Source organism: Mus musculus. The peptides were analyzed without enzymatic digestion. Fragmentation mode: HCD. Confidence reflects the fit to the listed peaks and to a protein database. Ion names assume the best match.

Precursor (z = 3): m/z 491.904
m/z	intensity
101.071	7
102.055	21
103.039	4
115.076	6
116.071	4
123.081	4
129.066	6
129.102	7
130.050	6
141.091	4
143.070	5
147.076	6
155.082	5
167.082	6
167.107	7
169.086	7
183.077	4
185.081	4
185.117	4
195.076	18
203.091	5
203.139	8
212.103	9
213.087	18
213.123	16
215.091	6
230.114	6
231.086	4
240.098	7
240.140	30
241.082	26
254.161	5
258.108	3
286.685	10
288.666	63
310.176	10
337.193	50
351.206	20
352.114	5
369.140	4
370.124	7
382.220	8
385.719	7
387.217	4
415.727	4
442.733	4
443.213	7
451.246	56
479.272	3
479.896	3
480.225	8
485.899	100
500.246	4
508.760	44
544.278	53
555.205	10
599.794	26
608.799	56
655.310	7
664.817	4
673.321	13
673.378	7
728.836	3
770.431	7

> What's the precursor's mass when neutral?
1472.690 Da = 3 × (m/z − 1.00728).

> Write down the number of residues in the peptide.
A total of 12 residues.

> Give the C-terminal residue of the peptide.
Glutamine, i.e. Q.

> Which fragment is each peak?
- 485.899: precursor-H2O³⁺
- 608.799: y10²⁺
- 451.246: y7²⁺
- 544.278: y9²⁺
- 508.760: y8²⁺
- 241.082: b2-NH3
- 599.794: y10-H2O²⁺
- 102.055: Imm-E
- 351.206: y5²⁺
- 673.321: y11²⁺
- 286.685: y4²⁺
- 555.205: b5-H2O
- 655.310: b11-H2O²⁺
- 370.124: b3-NH3
- 240.098: b2-H2O
- 101.071: a1
- 130.050: y1-NH3
- 230.114: a2
- 129.066: y1-H2O
- 147.076: y1
- 442.733: y7-NH3²⁺
- 369.140: b3-H2O
- 415.727: y6²⁺
- 500.246: y8-NH3²⁺
- 258.108: b2

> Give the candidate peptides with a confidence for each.
QEEADAEERRLQ
Conf.: 0.99